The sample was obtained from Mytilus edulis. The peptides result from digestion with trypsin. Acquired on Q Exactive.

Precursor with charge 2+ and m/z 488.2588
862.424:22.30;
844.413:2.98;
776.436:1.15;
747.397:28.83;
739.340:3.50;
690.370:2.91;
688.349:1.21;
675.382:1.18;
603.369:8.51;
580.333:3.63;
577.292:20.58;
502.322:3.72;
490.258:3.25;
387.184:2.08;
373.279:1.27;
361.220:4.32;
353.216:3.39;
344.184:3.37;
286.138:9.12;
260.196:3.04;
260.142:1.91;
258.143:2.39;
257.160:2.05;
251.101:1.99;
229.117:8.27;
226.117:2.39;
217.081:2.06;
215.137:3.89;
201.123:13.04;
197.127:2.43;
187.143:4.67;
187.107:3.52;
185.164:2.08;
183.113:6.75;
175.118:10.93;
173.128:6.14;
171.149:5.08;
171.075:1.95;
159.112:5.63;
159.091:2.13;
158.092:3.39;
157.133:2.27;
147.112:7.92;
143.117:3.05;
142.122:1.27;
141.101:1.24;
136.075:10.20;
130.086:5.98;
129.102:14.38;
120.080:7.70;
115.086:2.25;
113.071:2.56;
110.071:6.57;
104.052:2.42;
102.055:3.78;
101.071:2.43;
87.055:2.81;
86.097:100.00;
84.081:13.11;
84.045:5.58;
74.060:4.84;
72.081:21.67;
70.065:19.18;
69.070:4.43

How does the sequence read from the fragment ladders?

At charge 2+, a precursor m/z of 488.2588 gives a neutral mass of 974.503 Da.

y ions in order from the C-terminus, measured from water plus a proton (19.018):
y1 175.118: +156.100 = R
y3 361.220: +186.102 = tentatively S + V, order unknown
y4 490.258: +129.038 = E
y5 577.292: +87.034 = S
y6 690.370: +113.078 = L/I
y7 747.397: +57.027 = G
y8 862.424: +115.027 = D
From the final y ion to the whole peptide (MH+): 113.09 = L/I

In the b series, reading runs from the N-terminus and begins at a proton (1.007):
b2 229.117: +228.110 = tentatively D + L/I, or E + V, or M + P, order unknown
b3 286.138: +57.021 = G

Reading, N- to C-terminus: LDGLSE[gap 186.102]R (unresolved stretches are given as masses). Any L could be I.

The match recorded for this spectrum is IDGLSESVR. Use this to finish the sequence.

Gap 186.102 -> SV (186.100)
The whole peptide comes to 974.503 Da, against 974.503 measured.

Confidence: high
Interpreted peaks:
* 72.08 = imm V
* 84.05 = imm E-H2O
* 86.10 = imm L/I
* 102.06 = imm E
* 158.09 = y(1)-NH3
* 159.11 = int(SV-CO)
* 175.12 = y(1)
* 187.11 = int(SV)
* 201.12 = a(2)
* 217.08 = int(SE)
* 229.12 = b(2)
* 257.16 = y(2)-NH3
* 258.14 = a(3)
* 286.14 = b(3)
* 361.22 = y(3)
* 387.18 = int(GLSE)
* 490.26 = y(4)
* 577.29 = y(5)
* 690.37 = y(6)
* 747.40 = y(7)
* 844.41 = y(8)-H2O
* 862.42 = y(8)